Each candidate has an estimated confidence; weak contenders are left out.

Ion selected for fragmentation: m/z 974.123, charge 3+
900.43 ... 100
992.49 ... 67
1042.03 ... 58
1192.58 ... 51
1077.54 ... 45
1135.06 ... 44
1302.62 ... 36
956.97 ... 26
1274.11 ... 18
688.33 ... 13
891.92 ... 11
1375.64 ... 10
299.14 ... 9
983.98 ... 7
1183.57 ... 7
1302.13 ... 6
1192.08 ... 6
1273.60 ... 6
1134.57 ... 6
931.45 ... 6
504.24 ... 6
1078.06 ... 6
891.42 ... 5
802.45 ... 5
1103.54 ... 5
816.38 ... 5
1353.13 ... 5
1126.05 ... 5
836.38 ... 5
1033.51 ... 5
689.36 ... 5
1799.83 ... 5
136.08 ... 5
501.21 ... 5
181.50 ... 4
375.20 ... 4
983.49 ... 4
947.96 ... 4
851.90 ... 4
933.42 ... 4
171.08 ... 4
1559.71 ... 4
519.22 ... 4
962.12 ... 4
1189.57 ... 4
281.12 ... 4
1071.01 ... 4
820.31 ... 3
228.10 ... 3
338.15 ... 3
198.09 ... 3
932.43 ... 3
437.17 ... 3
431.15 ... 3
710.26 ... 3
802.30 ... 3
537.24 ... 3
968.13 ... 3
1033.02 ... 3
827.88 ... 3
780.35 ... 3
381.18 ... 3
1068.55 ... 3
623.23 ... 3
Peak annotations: 375.20 [y3 +NNK] | 504.24 [y4 +E] | 689.36 [y6 +GK] | 802.45 [y7 +L] | 1189.57 [y10 +EEE] | 816.38 [y15^2+] | 851.90 [y16^2+ +A] | 900.43 [y17^2+ +P] | 956.97 [y18^2+ +L] | 992.49 [y19^2+ +A] | 1042.03 [y20^2+ +V] | 1077.54 [y21^2+ +A] | 1135.06 [y22^2+ +N[Deamidated]] | 1192.58 [y23^2+ +D] | 1274.11 [y24^2+ +Y] | 1302.62 [y25^2+ +G] | 1353.13 [y26^2+ +T] | 537.24 [b6] | 1273.60 [b26^2+] | 891.42 [y17-H2O^2+] | 891.92 [y17-NH3^2+] | 947.96 [y18-H2O^2+] | 983.49 [y19-H2O^2+] | 983.98 [y19-NH3^2+] | 1033.02 [y20-H2O^2+] | 1033.51 [y20-NH3^2+] | 1068.55 [y21-H2O^2+] | 1126.05 [y22-H2O^2+] | 1183.57 [y23-H2O^2+] | 198.09 [b3-H2O] | 299.14 [b4-H2O] | 519.22 [b6-H2O] | 820.31 [b9-H2O] | 968.13 [p-H2O^3+] | 437.17 [internal-TGYD] | 136.08 [imm. Y]
Proposed sequence: GASTGYDN[Deamidated]AVALPAGGRGDEEELGKENNK
Reliability: 99%
Modifications: deamidation on N8; Calculated monoisotopic mass: 2919.3482 Da; Bond coverage: 17 of 28; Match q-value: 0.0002

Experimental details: Taxon: Lathyrus oleraceus. Sample details: material: chloroplast membrane fraction; extract: sucrose gradient membrane fraction, in-gel tryptic digest. Digest: trypsin. The data come from Orbitrap Eclipse.